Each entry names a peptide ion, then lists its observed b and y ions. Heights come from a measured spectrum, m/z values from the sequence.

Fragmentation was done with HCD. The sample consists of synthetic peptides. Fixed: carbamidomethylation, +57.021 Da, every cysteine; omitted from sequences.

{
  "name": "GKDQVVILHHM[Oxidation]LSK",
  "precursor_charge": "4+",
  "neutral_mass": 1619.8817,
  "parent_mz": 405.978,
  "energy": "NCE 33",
  "ms2": [[384.695,100,"y6++"],[631.323,70,"y5"],[528.278,63,"b5"],[429.209,60,"b4"],[147.113,53,"y1"],[441.237,53,"y7++"],[497.779,45,"y8++"],[768.382,38,"y6"],[234.145,36,"y2"],[186.124,31,"b2"],[547.313,24,"y9++"],[881.466,21,"y7"],[301.151,21,"b3"],[494.264,20,"y4"],[495.790,13,"b9++"],[347.229,11,"y3"],[627.346,11,"b6"],[316.165,5,"y5++"]]
}

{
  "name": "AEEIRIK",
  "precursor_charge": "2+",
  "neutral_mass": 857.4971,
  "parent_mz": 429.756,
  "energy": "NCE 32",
  "ms2": [[147.113,100,"y1"],[658.425,63,"y5"],[201.087,30,"b2"],[529.382,29,"y4"],[787.467,18,"y6"],[260.197,16,"y2"],[416.298,11,"y3"],[300.161,9,"b5++"],[599.315,8,"b5"],[330.130,8,"b3"]]
}

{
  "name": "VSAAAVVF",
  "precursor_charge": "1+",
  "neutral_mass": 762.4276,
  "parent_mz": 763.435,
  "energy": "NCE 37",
  "ms2": [[400.219,100,"b5"],[329.182,47,"b4"],[258.145,22,"b3"],[499.287,12,"b6"],[187.108,11,"b2"],[265.155,10,"y2"],[166.086,3,"y1"]]
}

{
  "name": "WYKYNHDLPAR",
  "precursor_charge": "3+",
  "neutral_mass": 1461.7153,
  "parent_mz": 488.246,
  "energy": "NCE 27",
  "ms2": [[557.294,100,"y9++"],[638.825,99,"y10++"],[456.293,56,"y4"],[343.209,52,"y3"],[493.246,51,"y8++"],[571.320,50,"y5"],[504.222,26,"b7++"],[354.693,19,"y6++"],[175.119,15,"y1"],[985.485,14,"y8"],[708.379,11,"y6"],[822.422,9,"y7"],[411.714,9,"y7++"],[350.150,7,"b2"],[560.764,5,"b8++"],[246.156,2,"y2"],[446.709,2,"b6++"],[172.108,1,"y3++"]]
}

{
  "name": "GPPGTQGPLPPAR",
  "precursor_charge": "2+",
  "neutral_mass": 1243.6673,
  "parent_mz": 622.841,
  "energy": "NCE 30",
  "ms2": [[1090.600,100,"y11"],[440.262,38,"y4"],[155.081,37,"b2"],[707.420,32,"y7"],[594.330,26,"y12++"],[993.548,20,"y10"],[545.804,18,"y11++"],[650.398,18,"y6"],[835.478,18,"y8"],[805.420,9,"b9"],[936.526,8,"y9"],[538.262,8,"b6"],[410.203,6,"b5"],[252.134,5,"b3"],[175.119,5,"y1"],[343.209,5,"y3"],[309.156,4,"b4"],[595.283,4,"b7"],[1070.563,1,"b12"],[902.473,1,"b10"]]
}

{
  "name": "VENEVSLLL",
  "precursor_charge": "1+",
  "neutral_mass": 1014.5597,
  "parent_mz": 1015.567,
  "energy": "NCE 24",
  "ms2": [[884.472,100,"b8"],[771.388,70,"b7"],[571.272,55,"b5"],[472.204,43,"b4"],[658.304,24,"b6"],[343.161,22,"b3"],[544.370,5,"y5"],[787.456,3,"y7"],[445.302,3,"y4"],[245.186,2,"y2"],[229.118,2,"b2"],[673.413,2,"y6"],[358.270,1,"y3"],[916.499,1,"y8"]]
}

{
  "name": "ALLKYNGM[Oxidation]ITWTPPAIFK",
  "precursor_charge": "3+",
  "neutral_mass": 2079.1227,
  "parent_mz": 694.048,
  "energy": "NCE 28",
  "ms2": [[672.408,100,"y6"],[773.456,53,"y7"],[959.535,45,"y8"],[907.471,26,"b8"],[561.305,26,"b10++"],[1060.583,21,"y9"],[454.239,14,"b8++"],[575.355,13,"y5"],[1020.555,12,"b9"],[760.435,12,"b7"],[185.128,11,"b2"],[1121.602,11,"b10"],[336.708,10,"y6++"],[948.508,7,"y16++"],[294.181,6,"y2"],[147.113,5,"y1"],[703.414,4,"b6"],[704.868,4,"b12++"],[387.231,4,"y7++"],[1173.667,3,"y10"],[298.213,3,"b3"],[589.371,3,"b5"],[967.516,3,"b17++"],[380.721,3,"b7++"],[407.265,2,"y3"],[426.307,2,"b4"],[510.781,2,"b9++"],[1408.729,2,"b12"]]
}

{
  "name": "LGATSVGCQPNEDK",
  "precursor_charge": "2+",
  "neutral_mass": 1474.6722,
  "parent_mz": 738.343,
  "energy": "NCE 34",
  "ms2": [[602.278,100,"y5"],[947.389,81,"y8"],[171.113,36,"b2"],[1046.457,35,"y9"],[1133.489,27,"y10"],[147.113,22,"y1"],[242.150,20,"b3"],[890.367,16,"y7"],[262.140,14,"y2"],[343.198,10,"b4"],[1234.537,9,"y11"],[505.225,8,"y4"],[730.337,8,"y6"],[1362.595,7,"y13"],[391.182,6,"y3"]]
}

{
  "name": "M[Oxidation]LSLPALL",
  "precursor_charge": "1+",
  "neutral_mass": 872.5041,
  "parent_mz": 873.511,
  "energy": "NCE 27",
  "ms2": [[413.276,100,"y4"],[261.127,44,"b2"],[348.159,24,"b3"],[461.243,20,"b4"],[245.186,15,"y2"]]
}

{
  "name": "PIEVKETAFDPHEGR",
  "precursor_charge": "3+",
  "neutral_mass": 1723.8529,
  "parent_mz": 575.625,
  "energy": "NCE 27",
  "ms2": [[298.151,100,"y5++"],[595.295,33,"y5"],[1130.573,27,"b10"],[757.865,24,"y13++"],[340.187,12,"b3"],[211.144,12,"b2"],[643.810,11,"y11++"],[693.344,11,"y12++"],[710.322,10,"y6"],[565.790,9,"b10++"],[498.242,8,"y4"],[857.390,8,"y7"],[814.407,8,"y14++"],[439.255,6,"b4"],[249.625,6,"y4++"],[868.477,6,"b8"],[429.199,4,"y7++"],[361.183,3,"y3"],[1029.475,3,"y9"],[232.140,3,"y2"],[1015.546,2,"b9"],[579.762,2,"y10++"],[434.742,2,"b8++"],[696.393,2,"b6"],[508.277,2,"b9++"],[515.241,2,"y9++"],[175.119,2,"y1"]]
}

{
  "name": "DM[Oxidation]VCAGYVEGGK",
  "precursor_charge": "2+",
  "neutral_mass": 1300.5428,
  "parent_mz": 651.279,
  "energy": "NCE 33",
  "ms2": [[263.070,100,"b2"],[940.419,49,"y9"],[780.389,34,"y8"],[709.352,32,"y7"],[261.156,28,"y3"],[1039.488,27,"y10"],[390.198,27,"y4"],[362.138,20,"b3"],[489.267,18,"y5"],[147.113,14,"y1"],[652.330,6,"y6"],[204.134,5,"y2"],[520.247,3,"y10++"],[522.169,3,"b4"],[470.713,2,"y9++"]]
}

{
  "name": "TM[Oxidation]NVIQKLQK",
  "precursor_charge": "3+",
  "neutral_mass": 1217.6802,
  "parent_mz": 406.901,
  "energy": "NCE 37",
  "ms2": [[147.113,100,"y1"],[249.090,44,"b2"],[363.133,42,"b3"],[388.255,34,"y3"],[516.350,32,"y4"],[275.171,24,"y2"],[462.202,23,"b4"],[644.409,22,"y5"],[757.493,19,"y6"]]
}

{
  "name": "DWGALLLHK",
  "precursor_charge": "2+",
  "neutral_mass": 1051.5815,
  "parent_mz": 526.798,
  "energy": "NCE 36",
  "ms2": [[751.482,100,"y7"],[284.172,89,"y2"],[302.114,34,"b2"],[397.256,32,"y3"],[359.135,28,"b3"],[623.424,25,"y5"],[510.340,21,"y4"],[694.461,15,"y6"],[147.113,10,"y1"],[430.172,9,"b4"],[543.256,4,"b5"],[656.340,2,"b6"],[376.245,2,"y7++"],[312.216,1,"y5++"],[469.285,1,"y8++"],[347.734,1,"y6++"],[769.424,1,"b7"]]
}